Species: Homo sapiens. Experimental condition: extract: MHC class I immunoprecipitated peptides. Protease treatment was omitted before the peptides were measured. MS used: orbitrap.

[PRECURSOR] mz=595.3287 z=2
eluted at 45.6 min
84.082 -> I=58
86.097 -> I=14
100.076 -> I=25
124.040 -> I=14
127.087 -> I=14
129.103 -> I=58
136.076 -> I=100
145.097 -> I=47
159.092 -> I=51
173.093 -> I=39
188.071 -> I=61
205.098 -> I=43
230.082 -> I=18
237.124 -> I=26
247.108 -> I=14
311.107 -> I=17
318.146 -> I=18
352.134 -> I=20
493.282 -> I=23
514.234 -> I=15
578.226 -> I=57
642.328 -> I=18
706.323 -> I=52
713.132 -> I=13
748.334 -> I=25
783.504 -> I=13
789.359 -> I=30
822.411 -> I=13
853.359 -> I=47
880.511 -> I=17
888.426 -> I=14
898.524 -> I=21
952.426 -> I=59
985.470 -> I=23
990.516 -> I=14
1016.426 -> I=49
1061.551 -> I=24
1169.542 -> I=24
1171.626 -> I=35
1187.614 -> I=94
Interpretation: KALRWKDSW (very strong)
Modifications: none; Molecular formula: C56H84N16O13; Cleavages seen: 5 of 8; Measured neutral mass: 1188.643 Da; Residues the ladder does not order: L3-K6
What each peak is: imm K-NH3 = 84.082; imm L/I = 86.097; imm W = 159.092; y1 = 205.098; b8^2 = 493.282; b6 = 783.504; b7-H2O = 880.511; b7 = 898.524; y7 = 990.516; y8 = 1061.551